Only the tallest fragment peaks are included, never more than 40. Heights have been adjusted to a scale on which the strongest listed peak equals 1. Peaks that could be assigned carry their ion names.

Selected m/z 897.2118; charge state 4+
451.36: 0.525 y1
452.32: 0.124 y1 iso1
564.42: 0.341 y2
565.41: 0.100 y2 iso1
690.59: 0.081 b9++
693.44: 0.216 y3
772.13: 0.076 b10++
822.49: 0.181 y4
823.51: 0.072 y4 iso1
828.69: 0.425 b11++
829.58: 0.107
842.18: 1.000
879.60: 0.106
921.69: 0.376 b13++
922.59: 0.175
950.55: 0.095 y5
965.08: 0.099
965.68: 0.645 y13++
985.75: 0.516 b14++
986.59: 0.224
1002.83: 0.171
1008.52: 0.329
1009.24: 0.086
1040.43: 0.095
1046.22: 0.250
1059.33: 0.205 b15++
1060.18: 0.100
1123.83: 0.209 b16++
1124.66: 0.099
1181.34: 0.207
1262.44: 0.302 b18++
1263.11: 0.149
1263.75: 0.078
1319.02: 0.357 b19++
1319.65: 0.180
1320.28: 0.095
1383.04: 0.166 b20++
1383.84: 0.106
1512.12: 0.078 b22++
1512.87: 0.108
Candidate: [TMTpro]-DESYRPIVDYIDAQFENYLQEELK[TMTpro], confident, 99%
Modified residues: a TMTpro tag on the N-terminus and a TMTpro tag on K24
Formula: C150[13C]14H247N33[15N]4O52
Calculated mass: 3584.8172 Da
Mass error: +0.3 ppm
Intensity explained: 58%
Bonds covered: 13 of 23
Source protein: Septin-8 (SEPTIN8, Q92599)
Position in protein: 114-137
Protein's organism: Homo sapiens
Observed mass: 3584.818 Da
Order taken from the database: D1-D9, D12-A13, N17-Y18

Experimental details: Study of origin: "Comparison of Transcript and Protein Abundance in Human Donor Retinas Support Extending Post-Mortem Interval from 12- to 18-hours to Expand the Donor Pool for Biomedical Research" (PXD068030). Organism(s): Homo sapiens. Sample conditions: material: retina (macular punch inferior to fovea); mixed in multiplex: post-mortem interval 12 h and 18 h, 7 donors; fraction: high pH fraction 27% acetonitrile. Protein digestion was performed with trypsin. MS/MS on Orbitrap Eclipse, fragmentation by CID. MS2 resolution: low (0.5 m/z tolerance).